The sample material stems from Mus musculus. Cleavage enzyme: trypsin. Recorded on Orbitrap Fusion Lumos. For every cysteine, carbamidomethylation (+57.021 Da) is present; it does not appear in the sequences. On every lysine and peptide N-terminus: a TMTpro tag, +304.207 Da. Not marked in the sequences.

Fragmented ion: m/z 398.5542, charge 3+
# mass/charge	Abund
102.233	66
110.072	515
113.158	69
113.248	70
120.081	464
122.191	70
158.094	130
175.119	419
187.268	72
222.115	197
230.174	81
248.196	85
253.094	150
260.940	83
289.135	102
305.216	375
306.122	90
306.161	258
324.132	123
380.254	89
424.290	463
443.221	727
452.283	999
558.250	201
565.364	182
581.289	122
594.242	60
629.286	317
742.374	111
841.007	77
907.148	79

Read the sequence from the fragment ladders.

Precursor m/z 398.5542, charge 3+, neutral mass 1192.641 Da.

Reading from the C-terminal end, the y series starts at water plus a proton (19.018):
y1 175.119: +156.101 = R
y2 306.161: +131.042 = M
y3 443.221: +137.060 = H
y4 558.250: +115.029 = D
y5 629.286: +71.036 = A
y6 742.374: +113.088 = L/I
Last y -> MH+ (whole peptide): 451.27 = F with the terminal +304.21

b ladder as read from the N-terminus, with a proton (1.007) as the base:
b1 452.283: +451.276 = F with the terminal +304.21
b2 565.364: +113.081 = L/I

The matched sequence, FIADHMR, has a theoretical mass of 1192.635 Da. These steps cannot tell L from I.

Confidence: very high, 99%
Fragment annotation: imm(H) = 110.072, imm(F) = 120.081, y1-NH3 = 158.094, y1 = 175.119, y3^2 = 222.115, internal-DH = 253.094, y2-NH3 = 289.135, whole tag = 305.216, y2 = 306.161, internal-ADH = 324.132, a1 = 424.290, y3 = 443.221, b1 = 452.283, y4 = 558.250, b2 = 565.364, y5 = 629.286, y6 = 742.374